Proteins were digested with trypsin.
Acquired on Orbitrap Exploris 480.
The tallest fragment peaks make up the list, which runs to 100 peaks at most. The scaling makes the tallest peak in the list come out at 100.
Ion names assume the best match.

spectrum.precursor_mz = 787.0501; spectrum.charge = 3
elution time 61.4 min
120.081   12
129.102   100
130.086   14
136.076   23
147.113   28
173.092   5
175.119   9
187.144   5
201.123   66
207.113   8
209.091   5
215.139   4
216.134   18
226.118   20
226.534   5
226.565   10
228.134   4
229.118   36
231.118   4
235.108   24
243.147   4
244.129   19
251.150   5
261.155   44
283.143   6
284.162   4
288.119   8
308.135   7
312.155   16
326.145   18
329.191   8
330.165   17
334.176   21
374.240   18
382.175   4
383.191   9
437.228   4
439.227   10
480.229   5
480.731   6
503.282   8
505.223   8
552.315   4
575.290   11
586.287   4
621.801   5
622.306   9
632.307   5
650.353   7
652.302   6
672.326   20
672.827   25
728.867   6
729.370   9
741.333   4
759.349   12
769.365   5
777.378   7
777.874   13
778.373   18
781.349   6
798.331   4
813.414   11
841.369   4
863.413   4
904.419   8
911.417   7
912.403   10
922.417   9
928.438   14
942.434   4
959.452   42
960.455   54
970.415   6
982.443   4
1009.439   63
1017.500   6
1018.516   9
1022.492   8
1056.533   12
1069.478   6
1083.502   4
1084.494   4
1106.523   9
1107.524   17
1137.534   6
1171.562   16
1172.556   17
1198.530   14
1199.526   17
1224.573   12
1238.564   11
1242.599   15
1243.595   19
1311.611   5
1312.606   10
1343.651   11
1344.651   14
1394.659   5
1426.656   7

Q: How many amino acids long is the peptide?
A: The peptide has 20 residues.

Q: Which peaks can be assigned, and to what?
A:
mz,ion
175.119,y1
283.143,y4++
652.302,y5
781.349,y6
1009.439,y8
505.223,y8++
1137.534,y9
1224.573,y10
1394.659,y12
904.419,y15++
1017.500,y17++
326.145,b3
439.227,b4
552.315,b5
1022.492,b9
382.175,y6-H2O++
308.135,b3-H2O
1084.494,b19-NH3++
120.081,immonium F
136.076,immonium Y

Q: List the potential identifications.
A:
- TSHLLSYYGISKPMESFNER	very strong, 99%
Probably mixed in: YAVMFPTADGSAANR, 2+, precursor 785.87. Ions: b2 235.108, b3 334.176, y6 575.290, y10 959.452, y11 1106.523